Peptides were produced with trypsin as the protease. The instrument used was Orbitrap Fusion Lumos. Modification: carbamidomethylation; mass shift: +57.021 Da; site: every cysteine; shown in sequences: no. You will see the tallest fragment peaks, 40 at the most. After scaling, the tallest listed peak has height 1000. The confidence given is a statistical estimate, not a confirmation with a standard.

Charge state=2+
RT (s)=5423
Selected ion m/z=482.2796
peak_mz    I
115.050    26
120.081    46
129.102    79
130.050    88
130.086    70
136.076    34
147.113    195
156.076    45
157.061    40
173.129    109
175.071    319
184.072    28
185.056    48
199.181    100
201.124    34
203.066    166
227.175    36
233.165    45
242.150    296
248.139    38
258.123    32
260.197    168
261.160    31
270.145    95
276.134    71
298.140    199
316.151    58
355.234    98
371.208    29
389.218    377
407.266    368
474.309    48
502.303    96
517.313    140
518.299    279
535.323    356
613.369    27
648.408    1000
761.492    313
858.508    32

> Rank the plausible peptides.
1. DSIIQFLK: 0.99

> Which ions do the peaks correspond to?
- 147.113: y1
- 260.197: y2
- 407.266: y3
- 535.323: y4
- 648.408: y5
- 761.492: y6
- 203.066: b2
- 316.151: b3
- 129.102: y1-H2O
- 130.086: y1-NH3
- 517.313: y4-H2O
- 518.299: y4-NH3
- 185.056: b2-H2O
- 298.140: b3-H2O
- 175.071: a2
- 173.129: internal SI-CO
- 199.181: internal II-CO
- 201.124: internal SI
- 227.175: internal II
- 233.165: internal FL-CO
- 242.150: internal IQ
- 248.139: internal QF-CO
- 261.160: internal FL
- 276.134: internal QF
- 355.234: internal IIQ
- 389.218: internal IQF
- 502.303: internal IIQF
- 120.081: immonium F

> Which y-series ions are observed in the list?
y1, y2, y3, y4, y5 and y6.

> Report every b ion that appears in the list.
b2 and b3.

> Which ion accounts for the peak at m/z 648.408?
m/z 648.408 corresponds to y5, i.e. the last 5 residues (IQFLK), charge 1+.